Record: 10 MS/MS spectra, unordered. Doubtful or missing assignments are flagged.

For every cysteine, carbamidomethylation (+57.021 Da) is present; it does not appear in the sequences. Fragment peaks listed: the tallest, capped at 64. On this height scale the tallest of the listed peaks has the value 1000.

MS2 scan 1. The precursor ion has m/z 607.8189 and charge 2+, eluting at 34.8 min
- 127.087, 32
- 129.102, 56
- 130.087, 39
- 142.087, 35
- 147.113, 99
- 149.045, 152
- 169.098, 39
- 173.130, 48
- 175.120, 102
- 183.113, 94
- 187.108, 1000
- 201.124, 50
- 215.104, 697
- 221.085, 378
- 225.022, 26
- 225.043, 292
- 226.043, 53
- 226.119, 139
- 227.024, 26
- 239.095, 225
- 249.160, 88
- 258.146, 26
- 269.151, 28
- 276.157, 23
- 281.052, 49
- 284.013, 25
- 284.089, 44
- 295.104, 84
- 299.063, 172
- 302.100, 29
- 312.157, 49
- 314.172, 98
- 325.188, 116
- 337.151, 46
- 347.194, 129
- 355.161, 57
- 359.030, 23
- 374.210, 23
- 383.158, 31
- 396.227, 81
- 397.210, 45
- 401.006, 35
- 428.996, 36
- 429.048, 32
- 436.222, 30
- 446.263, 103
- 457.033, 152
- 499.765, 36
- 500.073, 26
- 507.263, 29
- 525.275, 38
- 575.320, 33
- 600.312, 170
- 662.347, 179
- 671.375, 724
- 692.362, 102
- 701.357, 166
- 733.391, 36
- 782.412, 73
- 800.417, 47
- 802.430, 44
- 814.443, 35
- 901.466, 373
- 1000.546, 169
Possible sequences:
1) DVVTEPQVAEK (very strong, 99%)
Species: Homo sapiens
Precursor neutral mass: 1213.623 Da
Assignments:
- 129.102: y1-H2O
- 130.087: y1-NH3
- 147.113: y1
- 173.130: internal VT-CO
- 183.113: internal VT-H2O
- 187.108: a2
- 201.124: internal VT
- 215.104: b2
- 226.119: internal PQ
- 258.146: y2-H2O
- 276.157: y2
- 314.172: b3
- 325.188: internal PQV
- 337.151: internal EPQ-H2O
- 347.194: y3
- 355.161: internal EPQ
- 396.227: internal PQVA
- 397.210: b4-H2O
- 446.263: y4
- 671.375: y6
- 782.412: y7-H2O
- 800.417: y7
- 901.466: y8

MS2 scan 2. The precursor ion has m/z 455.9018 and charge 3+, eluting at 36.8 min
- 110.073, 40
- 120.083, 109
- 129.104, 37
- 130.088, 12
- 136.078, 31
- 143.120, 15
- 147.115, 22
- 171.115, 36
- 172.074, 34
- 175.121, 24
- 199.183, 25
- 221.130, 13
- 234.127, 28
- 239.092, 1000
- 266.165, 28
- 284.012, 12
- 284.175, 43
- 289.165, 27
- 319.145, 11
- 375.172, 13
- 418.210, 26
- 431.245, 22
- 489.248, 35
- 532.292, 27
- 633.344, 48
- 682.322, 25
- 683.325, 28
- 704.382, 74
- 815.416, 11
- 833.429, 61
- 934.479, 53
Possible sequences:
1) LGNFTEATTFHK (very strong, 99%)
Species: Homo sapiens
Precursor neutral mass: 1364.684 Da
Assignments:
- 110.073: imm H
- 120.083: imm F
- 129.104: y1-H2O
- 130.088: y1-NH3
- 143.120: a2
- 147.115: y1
- 171.115: b2
- 266.165: y2-H2O
- 284.175: y2
- 319.145: internal GNF
- 418.210: y11³⁺
- 431.245: y3
- 532.292: y4
- 633.344: y5
- 704.382: y6
- 815.416: y7-H2O
- 833.429: y7
- 934.479: y8

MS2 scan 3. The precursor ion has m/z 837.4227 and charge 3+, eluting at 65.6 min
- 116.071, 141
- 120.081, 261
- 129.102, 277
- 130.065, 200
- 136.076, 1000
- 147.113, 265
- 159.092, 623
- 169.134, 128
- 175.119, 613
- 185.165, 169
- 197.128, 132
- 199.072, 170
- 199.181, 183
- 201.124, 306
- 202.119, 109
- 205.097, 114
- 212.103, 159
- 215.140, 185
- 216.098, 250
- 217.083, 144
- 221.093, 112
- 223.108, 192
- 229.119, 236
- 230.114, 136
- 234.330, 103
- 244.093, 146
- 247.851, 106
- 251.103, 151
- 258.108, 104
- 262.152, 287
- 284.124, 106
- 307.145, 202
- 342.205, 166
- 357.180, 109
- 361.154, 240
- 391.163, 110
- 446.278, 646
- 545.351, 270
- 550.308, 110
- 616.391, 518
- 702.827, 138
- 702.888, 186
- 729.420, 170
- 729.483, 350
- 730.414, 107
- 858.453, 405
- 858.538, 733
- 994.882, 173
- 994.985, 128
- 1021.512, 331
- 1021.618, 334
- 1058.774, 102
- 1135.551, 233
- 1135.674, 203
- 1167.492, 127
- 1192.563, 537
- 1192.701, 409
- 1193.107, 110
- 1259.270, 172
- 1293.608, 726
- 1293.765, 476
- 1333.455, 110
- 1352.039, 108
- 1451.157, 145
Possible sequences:
1) [Carbamyl]-KAAPGSQRYSQTGNYELAVALSR (weak, 50%)
Precursor neutral mass: 2509.246 Da
Assignments:
- 136.076: imm Y
- 175.119: y1
- 262.152: y2
- 446.278: y4
- 545.351: y5

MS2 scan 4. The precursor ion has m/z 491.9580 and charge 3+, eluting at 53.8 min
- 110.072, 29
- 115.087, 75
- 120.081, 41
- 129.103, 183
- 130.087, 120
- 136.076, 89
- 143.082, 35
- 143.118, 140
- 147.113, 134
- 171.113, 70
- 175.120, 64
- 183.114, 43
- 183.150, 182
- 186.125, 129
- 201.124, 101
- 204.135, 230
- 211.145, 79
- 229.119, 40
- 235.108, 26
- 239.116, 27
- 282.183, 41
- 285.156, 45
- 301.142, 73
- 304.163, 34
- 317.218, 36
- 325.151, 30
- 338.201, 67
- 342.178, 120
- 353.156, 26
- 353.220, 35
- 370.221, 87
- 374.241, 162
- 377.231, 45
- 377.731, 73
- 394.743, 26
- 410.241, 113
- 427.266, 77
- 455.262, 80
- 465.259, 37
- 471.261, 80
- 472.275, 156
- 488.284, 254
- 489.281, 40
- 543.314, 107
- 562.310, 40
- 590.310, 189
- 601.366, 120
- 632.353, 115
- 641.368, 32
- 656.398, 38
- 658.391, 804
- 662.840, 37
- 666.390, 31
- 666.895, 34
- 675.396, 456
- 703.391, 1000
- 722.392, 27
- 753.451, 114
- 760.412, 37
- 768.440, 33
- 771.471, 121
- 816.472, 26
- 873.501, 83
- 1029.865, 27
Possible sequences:
1) GRRYGLIGLNGIGK (strong, 90%)
Species: Homo sapiens
Precursor neutral mass: 1472.852 Da
Assignments:
- 129.103: y1-H2O
- 130.087: y1-NH3
- 136.076: imm Y
- 143.118: internal GL-CO
- 147.113: y1
- 171.113: internal GL
- 186.125: y2-H2O
- 204.135: y2
- 285.156: internal GLN
- 317.218: y3
- 342.178: internal GLNG
- 374.241: y4
- 377.731: y8-NH3²⁺
- 471.261: y5-NH3
- 488.284: y5
- 590.310: b5
- 601.366: y6
- 641.368: y7-NH3
- 658.391: y7
- 703.391: b6
- 771.471: y8
- 816.472: b7
- 873.501: b8

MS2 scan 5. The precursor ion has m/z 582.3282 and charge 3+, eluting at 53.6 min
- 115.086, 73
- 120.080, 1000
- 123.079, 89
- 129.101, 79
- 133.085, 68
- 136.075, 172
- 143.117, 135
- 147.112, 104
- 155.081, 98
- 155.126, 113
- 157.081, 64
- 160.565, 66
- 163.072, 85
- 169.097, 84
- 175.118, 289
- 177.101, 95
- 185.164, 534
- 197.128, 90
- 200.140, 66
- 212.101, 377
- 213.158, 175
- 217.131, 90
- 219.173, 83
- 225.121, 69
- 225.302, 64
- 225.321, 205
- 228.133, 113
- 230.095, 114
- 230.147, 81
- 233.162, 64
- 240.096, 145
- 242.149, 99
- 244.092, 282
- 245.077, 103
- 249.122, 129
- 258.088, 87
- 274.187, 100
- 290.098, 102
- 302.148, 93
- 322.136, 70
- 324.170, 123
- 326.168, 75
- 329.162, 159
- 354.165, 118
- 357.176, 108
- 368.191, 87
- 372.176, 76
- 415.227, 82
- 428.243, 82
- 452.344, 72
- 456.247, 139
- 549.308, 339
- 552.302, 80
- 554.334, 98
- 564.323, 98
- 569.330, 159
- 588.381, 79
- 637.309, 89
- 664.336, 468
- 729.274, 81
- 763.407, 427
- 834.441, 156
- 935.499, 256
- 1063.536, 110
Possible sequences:
1) LVQ[Deamidated]NIIQTAVDQFVR (weak, 50%)
2) LVQN[Deamidated]IIQTAVDQFVR (very weak, 35%)
Species: Homo sapiens
Precursor neutral mass: 1743.963 Da
Assignments, assuming the first:
- 120.080: imm F
- 175.118: y1
- 185.164: a2
- 200.140: internal NI-CO
- 213.158: b2
- 228.133: internal NI
- 242.149: internal IQ
- 244.092: internal Q[Deamidated]N
- 274.187: y2
- 357.176: internal Q[Deamidated]NI
- 456.247: b4
- 549.308: y4
- 552.302: b5-NH3
- 569.330: b5
- 664.336: y5
- 763.407: y6
- 834.441: y7
- 935.499: y8
- 1063.536: y9

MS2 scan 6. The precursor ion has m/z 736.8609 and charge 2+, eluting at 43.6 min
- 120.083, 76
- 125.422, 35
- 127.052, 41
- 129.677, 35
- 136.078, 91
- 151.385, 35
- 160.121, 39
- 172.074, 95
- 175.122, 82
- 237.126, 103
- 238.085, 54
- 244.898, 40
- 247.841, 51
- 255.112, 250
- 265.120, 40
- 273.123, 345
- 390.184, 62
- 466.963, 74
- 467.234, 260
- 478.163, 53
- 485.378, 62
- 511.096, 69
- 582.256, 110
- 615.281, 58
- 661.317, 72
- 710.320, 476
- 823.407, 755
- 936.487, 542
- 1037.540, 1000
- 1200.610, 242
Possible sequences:
1) GNTYTLLQDYER (very strong, 99%)
Species: Homo sapiens
Precursor neutral mass: 1471.707 Da
Assignments:
- 136.078: imm Y
- 172.074: b2
- 175.122: y1
- 237.126: internal TY-CO
- 255.112: b3-H2O
- 265.120: internal TY
- 273.123: b3
- 467.234: y3
- 582.256: y4
- 710.320: y5
- 823.407: y6
- 936.487: y7
- 1037.540: y8
- 1200.610: y9

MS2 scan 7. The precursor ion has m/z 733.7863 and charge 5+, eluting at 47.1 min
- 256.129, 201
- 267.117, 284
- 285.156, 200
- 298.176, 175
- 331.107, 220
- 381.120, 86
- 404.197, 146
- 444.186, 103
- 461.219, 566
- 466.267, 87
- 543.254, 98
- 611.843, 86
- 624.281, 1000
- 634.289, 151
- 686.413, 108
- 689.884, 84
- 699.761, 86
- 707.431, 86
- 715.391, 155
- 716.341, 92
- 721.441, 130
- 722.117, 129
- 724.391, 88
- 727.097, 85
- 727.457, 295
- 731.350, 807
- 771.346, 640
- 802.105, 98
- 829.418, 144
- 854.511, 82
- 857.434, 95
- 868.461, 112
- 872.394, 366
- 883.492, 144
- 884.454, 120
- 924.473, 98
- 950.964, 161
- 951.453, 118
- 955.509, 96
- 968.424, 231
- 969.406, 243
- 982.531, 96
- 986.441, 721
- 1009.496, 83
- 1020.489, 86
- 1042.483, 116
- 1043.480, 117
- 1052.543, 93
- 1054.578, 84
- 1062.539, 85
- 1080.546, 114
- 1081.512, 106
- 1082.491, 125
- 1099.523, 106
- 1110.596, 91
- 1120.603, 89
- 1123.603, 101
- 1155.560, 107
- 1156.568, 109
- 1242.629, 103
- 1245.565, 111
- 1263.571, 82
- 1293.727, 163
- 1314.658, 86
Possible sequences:
1) APSPIIKFPGDVAPKTDKELAVQYLNTFYGCPK (strong, 90%)
Species: Homo sapiens
Precursor neutral mass: 3663.895 Da
Assignments:
- 256.129: b3
- 298.176: internal SPI
- 381.120: internal YGC
- 404.197: y3
- 444.186: y4-NH3
- 461.219: y4
- 466.267: b5
- 611.843: b12²⁺
- 624.281: y5
- 771.346: y6
- 854.511: b8
- 872.394: y7
- 968.424: y8-H2O
- 969.406: y8-NH3
- 986.441: y8
- 1081.512: y9-H2O
- 1082.491: y9-NH3
- 1099.523: y9
- 1123.603: b11
- 1245.565: y10-NH3
- 1293.727: b13

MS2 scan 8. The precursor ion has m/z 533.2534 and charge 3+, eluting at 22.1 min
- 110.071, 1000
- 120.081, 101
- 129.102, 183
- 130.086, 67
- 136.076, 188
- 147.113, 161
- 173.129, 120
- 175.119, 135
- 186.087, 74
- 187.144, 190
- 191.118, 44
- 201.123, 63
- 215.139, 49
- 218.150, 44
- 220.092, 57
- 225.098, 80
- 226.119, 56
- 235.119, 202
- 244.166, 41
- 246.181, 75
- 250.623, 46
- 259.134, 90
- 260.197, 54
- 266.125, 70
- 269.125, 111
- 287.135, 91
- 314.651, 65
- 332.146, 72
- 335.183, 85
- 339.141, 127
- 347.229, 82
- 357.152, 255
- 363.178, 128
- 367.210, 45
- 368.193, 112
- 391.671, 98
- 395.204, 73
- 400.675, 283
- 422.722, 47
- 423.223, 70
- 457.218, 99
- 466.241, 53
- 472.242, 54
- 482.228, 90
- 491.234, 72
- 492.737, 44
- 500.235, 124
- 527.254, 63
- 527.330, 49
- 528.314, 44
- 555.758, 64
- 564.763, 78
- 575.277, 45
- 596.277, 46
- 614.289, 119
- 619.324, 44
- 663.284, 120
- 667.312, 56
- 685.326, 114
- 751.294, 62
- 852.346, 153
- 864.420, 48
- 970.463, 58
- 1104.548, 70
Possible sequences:
1) HPGAHQGN[Deamidated]LASGLHSN (strong, 90%)
2) HPGAHQ[Deamidated]GNLASGLHSN (very weak, 10%)
Species: Homo sapiens
Precursor neutral mass: 1596.738 Da
Assignments, assuming the first:
- 110.071: imm H
- 186.087: internal QG
- 220.092: y2
- 225.098: internal HS
- 226.119: internal PGA
- 235.119: b2
- 250.623: b5²⁺
- 266.125: internal HQ
- 314.651: b6²⁺
- 335.183: a4
- 339.141: y3-H2O
- 357.152: y3
- 363.178: b4
- 391.671: b8-H2O²⁺
- 395.204: internal SGLH
- 400.675: b8²⁺
- 457.218: b9²⁺
- 472.242: a5
- 482.228: b5-H2O
- 491.234: internal PGAHQ
- 492.737: b10²⁺
- 500.235: b5
- 527.254: y5
- 555.758: b12-H2O²⁺
- 564.763: b12²⁺
- 596.277: y6-H2O
- 614.289: y6
- 667.312: b7-H2O
- 970.463: y10

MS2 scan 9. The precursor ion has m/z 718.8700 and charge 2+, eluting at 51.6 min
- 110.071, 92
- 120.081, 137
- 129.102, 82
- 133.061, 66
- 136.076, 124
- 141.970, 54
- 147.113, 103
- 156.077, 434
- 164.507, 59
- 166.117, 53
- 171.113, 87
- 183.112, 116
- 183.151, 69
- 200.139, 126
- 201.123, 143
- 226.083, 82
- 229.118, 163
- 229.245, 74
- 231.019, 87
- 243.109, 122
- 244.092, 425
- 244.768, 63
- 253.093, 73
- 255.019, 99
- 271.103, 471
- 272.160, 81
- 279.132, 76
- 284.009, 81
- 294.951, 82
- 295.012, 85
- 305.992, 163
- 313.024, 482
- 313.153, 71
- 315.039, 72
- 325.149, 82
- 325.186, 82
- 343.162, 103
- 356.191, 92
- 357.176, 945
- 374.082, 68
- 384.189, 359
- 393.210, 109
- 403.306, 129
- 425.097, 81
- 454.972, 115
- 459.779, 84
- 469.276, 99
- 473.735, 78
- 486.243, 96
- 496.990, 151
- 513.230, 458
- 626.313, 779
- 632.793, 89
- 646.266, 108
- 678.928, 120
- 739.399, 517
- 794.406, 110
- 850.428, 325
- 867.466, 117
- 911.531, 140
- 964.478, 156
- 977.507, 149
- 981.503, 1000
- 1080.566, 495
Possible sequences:
1) IDQVNQLLELDH (very strong, 99%)
Species: Homo sapiens
Precursor neutral mass: 1435.725 Da
Assignments:
- 110.071: imm H
- 156.077: y1
- 201.123: a2
- 229.118: b2
- 243.109: internal NQ
- 244.092: internal DQ
- 253.093: y2-H2O
- 271.103: y2
- 343.162: internal DQV
- 356.191: internal NQL
- 357.176: b3
- 384.189: y3
- 469.276: internal NQLL
- 513.230: y4
- 626.313: y5
- 739.399: y6
- 794.406: b7-NH3
- 850.428: y7-NH3
- 867.466: y7
- 964.478: y8-NH3
- 981.503: y8
- 1080.566: y9

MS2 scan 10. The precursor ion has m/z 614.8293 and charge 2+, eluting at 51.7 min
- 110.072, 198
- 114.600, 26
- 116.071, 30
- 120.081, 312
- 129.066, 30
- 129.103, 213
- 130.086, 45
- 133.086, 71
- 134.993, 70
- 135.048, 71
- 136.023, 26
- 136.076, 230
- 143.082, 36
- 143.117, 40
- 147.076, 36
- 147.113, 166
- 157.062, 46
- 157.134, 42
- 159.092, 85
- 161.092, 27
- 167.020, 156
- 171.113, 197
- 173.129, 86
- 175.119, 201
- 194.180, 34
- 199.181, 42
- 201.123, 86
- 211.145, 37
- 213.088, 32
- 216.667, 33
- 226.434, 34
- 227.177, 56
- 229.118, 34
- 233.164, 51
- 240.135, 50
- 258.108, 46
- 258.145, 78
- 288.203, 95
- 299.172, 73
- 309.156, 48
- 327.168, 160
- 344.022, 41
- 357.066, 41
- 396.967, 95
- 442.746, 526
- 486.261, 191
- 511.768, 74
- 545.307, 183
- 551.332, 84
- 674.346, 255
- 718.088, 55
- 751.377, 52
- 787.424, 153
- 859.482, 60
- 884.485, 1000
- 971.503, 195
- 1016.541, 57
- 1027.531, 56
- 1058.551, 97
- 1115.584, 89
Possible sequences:
1) LGSSPLEQEIR (very strong, 99%)
Species: Homo sapiens
Precursor neutral mass: 1227.644 Da
Assignments:
- 143.117: a2
- 171.113: b2
- 175.119: y1
- 211.145: internal PL
- 240.135: b3-H2O
- 258.108: internal EQ
- 258.145: b3
- 288.203: y2
- 327.168: b4-H2O
- 442.746: y7²⁺
- 486.261: y8²⁺
- 545.307: y4
- 674.346: y5
- 787.424: y6
- 884.485: y7
- 1058.551: y9

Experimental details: In terms of species, the sample is from Homo sapiens. For these spectra the fragmentation method was HCD.